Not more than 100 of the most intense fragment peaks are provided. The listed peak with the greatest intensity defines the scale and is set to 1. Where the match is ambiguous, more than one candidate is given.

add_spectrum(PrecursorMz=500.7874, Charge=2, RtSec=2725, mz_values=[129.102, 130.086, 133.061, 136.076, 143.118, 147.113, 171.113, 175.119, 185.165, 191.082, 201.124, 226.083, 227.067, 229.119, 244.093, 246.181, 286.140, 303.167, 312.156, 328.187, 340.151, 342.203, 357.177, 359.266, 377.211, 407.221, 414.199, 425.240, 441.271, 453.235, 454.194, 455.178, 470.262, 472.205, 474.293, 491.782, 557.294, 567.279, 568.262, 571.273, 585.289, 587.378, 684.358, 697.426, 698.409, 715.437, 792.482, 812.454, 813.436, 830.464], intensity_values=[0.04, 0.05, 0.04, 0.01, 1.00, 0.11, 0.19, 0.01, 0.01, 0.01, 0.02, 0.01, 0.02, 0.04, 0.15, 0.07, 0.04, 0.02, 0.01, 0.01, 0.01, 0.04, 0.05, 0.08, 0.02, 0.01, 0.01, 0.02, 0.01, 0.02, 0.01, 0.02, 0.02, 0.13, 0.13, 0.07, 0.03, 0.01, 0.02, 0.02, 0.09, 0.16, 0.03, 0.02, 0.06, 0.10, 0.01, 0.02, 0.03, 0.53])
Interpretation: GIDQIDLVK
Confidence: 99%
Monoisotopic mass: 999.5601 Da | Mass error: +0.2 ppm | Protein match: Formate dehydrogenase, catalytic subunit alpha FdhA (fdhA3, A0AA86AQU3) | Precursor neutral mass: 999.560 Da
Peak assignments: [(147.113, "y1"), (246.181, "y2"), (359.266, "y3"), (474.293, "y4"), (587.378, "y5"), (715.437, "y6"), (830.464, "y7"), (171.113, "b2"), (286.140, "b3"), (414.199, "b4"), (129.102, "y1-H2O"), (130.086, "y1-NH3"), (697.426, "y6-H2O"), (698.409, "y6-NH3"), (812.454, "y7-H2O"), (813.436, "y7-NH3"), (407.221, "y7-NH3^2"), (143.118, "a2"), (491.782, "parent-H2O^2"), (201.124, "int ID-CO"), (229.119, "int ID"), (244.093, "int DQ"), (328.187, "int DLV"), (342.203, "int IDL"), (357.177, "int IDQ"), (441.271, "int IDLV"), (470.262, "int IDQI"), (472.205, "int DQID")]

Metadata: Species listed for the study: Sulfurospirillum multivorans and Sulfurospirillum cavolei NBRC 109482. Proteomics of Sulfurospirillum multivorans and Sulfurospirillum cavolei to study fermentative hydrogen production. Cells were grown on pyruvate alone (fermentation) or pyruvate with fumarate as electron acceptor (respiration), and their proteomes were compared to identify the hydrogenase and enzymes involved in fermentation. Recorded for this sample: material: cells; extract: crude extract, short SDS gel cleanup. Proteins were subjected to digestion with trypsin. Instrument: Orbitrap Fusion, HCD.